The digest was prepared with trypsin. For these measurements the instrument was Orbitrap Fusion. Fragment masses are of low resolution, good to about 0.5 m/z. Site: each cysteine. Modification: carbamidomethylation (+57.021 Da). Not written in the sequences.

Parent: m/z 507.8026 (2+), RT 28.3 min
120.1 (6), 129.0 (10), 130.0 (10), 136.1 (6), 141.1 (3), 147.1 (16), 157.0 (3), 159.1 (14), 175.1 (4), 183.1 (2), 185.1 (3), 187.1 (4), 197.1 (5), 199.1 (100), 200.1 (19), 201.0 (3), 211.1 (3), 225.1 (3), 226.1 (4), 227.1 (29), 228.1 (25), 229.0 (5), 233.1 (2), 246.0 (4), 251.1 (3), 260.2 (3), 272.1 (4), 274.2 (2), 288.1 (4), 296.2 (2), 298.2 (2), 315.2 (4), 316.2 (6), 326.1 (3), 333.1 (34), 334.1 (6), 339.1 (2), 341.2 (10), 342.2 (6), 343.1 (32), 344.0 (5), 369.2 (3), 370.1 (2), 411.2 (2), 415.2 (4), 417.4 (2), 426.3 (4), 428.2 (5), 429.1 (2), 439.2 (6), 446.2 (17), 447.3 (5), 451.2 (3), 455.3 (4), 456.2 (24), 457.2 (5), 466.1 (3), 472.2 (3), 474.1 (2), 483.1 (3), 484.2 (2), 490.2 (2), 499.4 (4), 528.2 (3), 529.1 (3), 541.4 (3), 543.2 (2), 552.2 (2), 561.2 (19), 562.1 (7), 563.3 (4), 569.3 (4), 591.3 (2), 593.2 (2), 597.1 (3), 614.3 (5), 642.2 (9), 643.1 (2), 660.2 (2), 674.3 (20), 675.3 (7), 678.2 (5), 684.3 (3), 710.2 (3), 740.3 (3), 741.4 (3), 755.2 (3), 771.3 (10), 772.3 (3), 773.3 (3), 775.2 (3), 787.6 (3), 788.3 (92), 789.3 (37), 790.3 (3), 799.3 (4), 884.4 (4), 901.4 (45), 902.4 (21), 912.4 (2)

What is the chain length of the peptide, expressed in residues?
Its length is 8 residues.

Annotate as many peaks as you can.
129.0 = y1-H2O | 147.1 = y1 | 159.1 = immonium W | 199.1 = a2 | 227.1 = b2 | 315.2 = y2-H2O | 316.2 = y2-NH3 | 333.1 = y2 | 341.2 = b3 | 428.2 = y3-H2O | 446.2 = y3 | 447.3 = y3 M+1 | 561.2 = y4 | 562.1 = y4 M+1 | 569.3 = b5 | 674.3 = y5 | 675.3 = y5 M+1 | 771.3 = y6-NH3 | 772.3 = y6-NH3 M+1 | 788.3 = y6 | 789.3 = y6 M+1 | 884.4 = y7-NH3 | 901.4 = y7 | 902.4 = y7 M+1

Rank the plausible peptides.
1. ILNIDLWK | secure, 99%

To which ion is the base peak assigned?
m/z 199.1 represents a2, namely the first 2 residues (IL), charge 1+, minus CO.

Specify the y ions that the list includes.
y1, y2, y3, y4, y5, y6 and y7.

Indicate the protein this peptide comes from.
Protein suppressor of forked (su(f), P25991, Drosophila melanogaster), residues 96 to 103.